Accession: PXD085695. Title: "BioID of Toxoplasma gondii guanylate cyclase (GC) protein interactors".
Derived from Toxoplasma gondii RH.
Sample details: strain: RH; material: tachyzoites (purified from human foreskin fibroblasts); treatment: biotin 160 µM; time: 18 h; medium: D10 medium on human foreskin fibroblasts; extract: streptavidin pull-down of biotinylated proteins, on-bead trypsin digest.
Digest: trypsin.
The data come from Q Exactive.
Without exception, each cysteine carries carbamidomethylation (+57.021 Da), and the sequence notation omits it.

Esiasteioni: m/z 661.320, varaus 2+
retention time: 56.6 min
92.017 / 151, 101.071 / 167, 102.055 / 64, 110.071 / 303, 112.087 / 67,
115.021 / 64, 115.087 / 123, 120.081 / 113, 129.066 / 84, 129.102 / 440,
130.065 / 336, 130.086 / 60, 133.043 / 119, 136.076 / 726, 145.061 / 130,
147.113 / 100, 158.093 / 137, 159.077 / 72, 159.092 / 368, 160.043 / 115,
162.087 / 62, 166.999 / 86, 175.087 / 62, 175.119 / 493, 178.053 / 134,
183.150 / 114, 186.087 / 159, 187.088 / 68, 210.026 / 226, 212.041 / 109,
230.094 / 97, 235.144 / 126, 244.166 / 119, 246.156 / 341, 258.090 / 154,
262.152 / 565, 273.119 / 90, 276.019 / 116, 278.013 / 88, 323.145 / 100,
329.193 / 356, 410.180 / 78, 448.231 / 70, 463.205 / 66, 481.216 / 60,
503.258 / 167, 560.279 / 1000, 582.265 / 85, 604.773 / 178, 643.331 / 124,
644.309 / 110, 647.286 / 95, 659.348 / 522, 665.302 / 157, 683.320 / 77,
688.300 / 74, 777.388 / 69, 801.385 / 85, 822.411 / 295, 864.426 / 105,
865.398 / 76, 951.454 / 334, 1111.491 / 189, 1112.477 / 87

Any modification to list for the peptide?
No.

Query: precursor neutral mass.
Subtract 1.00728 from the m/z and multiply the result by 2: 1320.625 Da.

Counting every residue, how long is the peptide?
Its length is 11 residues.

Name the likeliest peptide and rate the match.
1. LPCSSSELSWR (fairly high, 90%)

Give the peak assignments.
{"175.119": "y(1)", "448.231": "y(3)", "777.388": "y(6)", "864.426": "y(7)", "951.454": "y(8)", "1111.491": "y(9)", "604.773": "y(10)²⁺", "158.093": "y(1)-NH3", "183.150": "a(2)", "102.055": "imm. E", "112.087": "imm. R-NH3", "133.043": "imm. C(cam)", "159.092": "imm. W"}

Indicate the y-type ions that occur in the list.
y1, y3, y6, y7, y8, y9 and y10.

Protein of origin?
Exportin, putative (BN1205_002330, B9QCZ2), residues 436 to 446.